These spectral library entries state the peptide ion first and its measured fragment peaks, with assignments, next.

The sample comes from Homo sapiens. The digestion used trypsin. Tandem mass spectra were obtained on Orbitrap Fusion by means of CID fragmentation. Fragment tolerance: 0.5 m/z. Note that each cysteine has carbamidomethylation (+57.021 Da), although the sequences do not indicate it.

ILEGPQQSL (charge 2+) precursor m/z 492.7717
132.08; 8 [y1]
159.13; 14
171.09; 21
189.12; 14
199.18; 22 [a2]
207.18; 22
219.19; 24 [y2]
227.19; 20 [b2]
228.09; 38
243.21; 10
246.14; 20
264.09; 8
305.12; 9
319.97; 9
322.20; 25
328.40; 9 [a3]
329.23; 9 [y3-H2O]
347.25; 9 [y3]
350.21; 14
356.23; 11 [b3]
377.27; 8
381.62; 11
394.34; 9
406.26; 10
411.22; 12
412.11; 9
413.28; 15 [b4]
449.61; 9
450.31; 8
458.40; 78
464.24; 9
466.93; 100
467.79; 22
475.94; 37
481.24; 16
519.32; 8
575.23; 15
576.25; 12
583.29; 21
584.25; 9
592.31; 34
593.34; 15
601.32; 9
638.40; 10 [b6]
660.28; 12
687.37; 8
688.35; 22
705.38; 35
706.34; 10
728.36; 13
740.40; 14
745.36; 23
746.37; 17
762.39; 19
764.44; 8
766.46; 14 [b7]
767.50; 9
814.40; 10
815.47; 11
831.40; 11
832.42; 14
836.46; 8 [b8-NH3]
849.39; 9
853.48; 10 [b8]
Certainty: 0.99

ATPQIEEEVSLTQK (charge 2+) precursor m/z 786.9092
228.16; 4
339.32; 3
461.10; 3
468.19; 3
508.37; 2
511.29; 3 [b5]
536.71; 2
540.35; 2
576.38; 4 [y5]
619.12; 3
623.94; 9
624.91; 3
632.64; 3
636.06; 3
639.55; 6
640.38; 3
641.35; 3
678.13; 3
679.25; 5
686.09; 10
686.95; 4
688.23; 5
688.87; 4
689.69; 8
692.32; 4
693.33; 5
701.19; 100 [y12(2+)]
701.90; 31
704.42; 2
707.28; 2
722.52; 4
728.97; 3
729.74; 2
734.16; 3
737.38; 3
738.32; 15
739.20; 5
751.39; 3
752.16; 5
753.54; 8
754.52; 3
756.98; 3
768.58; 4
769.72; 4
778.68; 12
781.52; 3
783.67; 3
804.48; 3 [y7]
886.99; 2
916.29; 4
934.63; 4
971.51; 2
1014.51; 2
1028.67; 13
1029.70; 8
1032.47; 3
1062.55; 6 [y9]
1063.55; 4 [y9 M+1]
1175.65; 6 [y10]
1176.64; 4 [y10 M+1]
1177.74; 3
1231.52; 3
1232.77; 3
1346.68; 4
Certainty: 0.99

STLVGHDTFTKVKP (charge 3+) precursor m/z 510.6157
161.10; 13 [a2]
189.09; 21 [b2]
284.16; 25 [b3-H2O]
302.16; 8 [b3]
345.22; 12
410.66; 10 [y7(2+) or y11(3+)]
416.20; 10
443.84; 8
448.06; 20
448.87; 9
470.04; 9
474.31; 10
475.65; 34
476.49; 14
478.49; 10
479.25; 15
481.19; 14
487.34; 13
491.94; 8
499.11; 17
500.83; 12
504.84; 55 [prec-H2O(3+)]
505.79; 17
507.79; 20
528.34; 11
536.13; 20
537.38; 19
545.73; 13
557.45; 37
560.46; 15
565.42; 38 [y10(2+)]
566.30; 46
572.04; 15
589.17; 10
595.67; 9
605.76; 13
613.29; 10
614.02; 22
615.14; 100 [y11(2+)]
616.06; 28
616.97; 18
619.51; 10
620.80; 13
623.48; 14
631.40; 9
635.01; 8
639.78; 13
643.61; 9
646.84; 9
652.05; 8
657.49; 10
659.36; 16
667.79; 9
671.61; 75 [y12(2+)]
672.48; 39
673.45; 9
679.35; 11
681.43; 12
690.45; 10
694.42; 10
708.29; 9
722.70; 13
886.46; 13
997.38; 10
Certainty: 0.99